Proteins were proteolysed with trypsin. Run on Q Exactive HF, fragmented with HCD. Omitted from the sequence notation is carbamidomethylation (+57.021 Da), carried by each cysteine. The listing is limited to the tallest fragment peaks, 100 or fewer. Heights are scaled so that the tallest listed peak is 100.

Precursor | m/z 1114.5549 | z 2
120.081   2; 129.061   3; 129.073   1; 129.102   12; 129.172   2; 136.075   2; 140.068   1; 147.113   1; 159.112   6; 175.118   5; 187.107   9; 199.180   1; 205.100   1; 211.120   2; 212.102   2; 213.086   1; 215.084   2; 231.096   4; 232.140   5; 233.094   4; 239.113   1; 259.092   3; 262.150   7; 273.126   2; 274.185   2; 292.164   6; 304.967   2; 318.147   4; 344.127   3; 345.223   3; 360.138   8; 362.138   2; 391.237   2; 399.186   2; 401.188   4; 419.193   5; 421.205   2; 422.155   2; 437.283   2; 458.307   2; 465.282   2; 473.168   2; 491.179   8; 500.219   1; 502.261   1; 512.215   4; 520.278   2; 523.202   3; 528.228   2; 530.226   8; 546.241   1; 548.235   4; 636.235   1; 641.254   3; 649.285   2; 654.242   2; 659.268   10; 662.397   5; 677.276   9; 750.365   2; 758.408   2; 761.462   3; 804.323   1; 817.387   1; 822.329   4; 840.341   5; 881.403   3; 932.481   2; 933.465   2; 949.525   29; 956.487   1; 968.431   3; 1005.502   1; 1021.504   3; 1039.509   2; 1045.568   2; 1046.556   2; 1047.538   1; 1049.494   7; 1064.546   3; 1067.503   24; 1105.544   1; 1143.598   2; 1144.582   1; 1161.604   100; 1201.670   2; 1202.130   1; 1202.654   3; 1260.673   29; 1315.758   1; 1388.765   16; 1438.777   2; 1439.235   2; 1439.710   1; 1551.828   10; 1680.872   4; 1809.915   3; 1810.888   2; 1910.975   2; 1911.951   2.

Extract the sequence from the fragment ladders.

The precursor's neutral mass is 2227.095 Da, given m/z 1114.5549 and charge 2+.

The y series is read from the C-terminus and starts from water plus a proton (19.018):
y1 175.118: +156.100 = R
y2 232.140: +57.022 = G
y3 345.223: +113.083 = L/I
y4 458.307: +113.084 = L/I
y6 662.397: +204.090 = a gap that fits F + G (order open)
y7 761.462: +99.065 = V
y9 949.525: +188.063 = a gap that fits G + M, or S + T (order open)
y10 1064.546: +115.021 = D
y11 1161.604: +97.058 = P
y12 1260.673: +99.069 = V
y13 1388.765: +128.092 = K
y14 1551.828: +163.063 = Y
y15 1680.872: +129.044 = E
y16 1809.915: +129.043 = E
y17 1910.975: +101.060 = T
Step from the final y ion to the whole peptide (MH+): 317.13 = a gap that fits M + W (order open)

b ions in order from the N-terminus, measured from a proton (1.007):
b2 187.107: +186.100 = a gap that fits S + V (order open)
b3 318.147: +131.040 = M
b4 419.193: +101.046 = T
b5 548.235: +129.042 = E
b6 677.276: +129.041 = E
b7 840.341: +163.065 = Y
b8 968.431: +128.090 = K
b9 1067.503: +99.072 = V

Reading, N- to C-terminus: <186.100>MTEEYKVPD<188.063>V<204.090>LLGR (unresolved stretches are given as masses). L is written for L/I.

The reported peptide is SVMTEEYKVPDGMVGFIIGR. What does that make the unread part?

SV accounts for the 186.100 gap (calc. 186.100).
GM accounts for the 188.063 gap (calc. 188.062).
GF accounts for the 204.090 gap (calc. 204.090).
Calculated mass 2227.102 Da; observed 2227.095 Da.

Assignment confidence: confident
Identified fragments:
m/z 175.12: y1+
m/z 232.14: y2+
m/z 345.22: y3+
m/z 458.31: y4+
m/z 662.40: y6+
m/z 761.46: y7+
m/z 949.53: y9+
m/z 1064.55: y10+
m/z 1161.60: y11+
m/z 1260.67: y12+
m/z 1388.77: y13+
m/z 1551.83: y14+
m/z 1680.87: y15+
m/z 1809.92: y16+
m/z 1910.98: y17+
m/z 1021.50: y18++
m/z 187.11: b2+
m/z 318.15: b3+
m/z 419.19: b4+
m/z 548.24: b5+
m/z 677.28: b6+
m/z 840.34: b7+
m/z 968.43: b8+
m/z 1067.50: b9+
m/z 1143.60: y11-H2O+
m/z 1144.58: y11-NH3+
m/z 401.19: b4-H2O+
m/z 530.23: b5-H2O+
m/z 659.27: b6-H2O+
m/z 822.33: b7-H2O+
m/z 1049.49: b9-H2O+
m/z 159.11: a2+
m/z 649.29: a6+
m/z 1039.51: a9+
m/z 1105.54: p-H2O++
m/z 205.10: int. MT-CO
m/z 213.09: int. PD
m/z 215.08: int. MT-H2O
m/z 231.10: int. TE
m/z 233.09: int. MT
m/z 259.09: int. EE
m/z 292.16: int. YK
m/z 344.13: int. MTE-H2O
m/z 360.14: int. TEE
m/z 362.14: int. MTE
m/z 421.21: int. EYK
m/z 422.16: int. EEY
m/z 491.18: int. MTEE
m/z 500.22: int. PDGMV
m/z 520.28: int. EYKV
m/z 523.20: int. TEEY
m/z 120.08: imm(F)
m/z 136.08: imm(Y)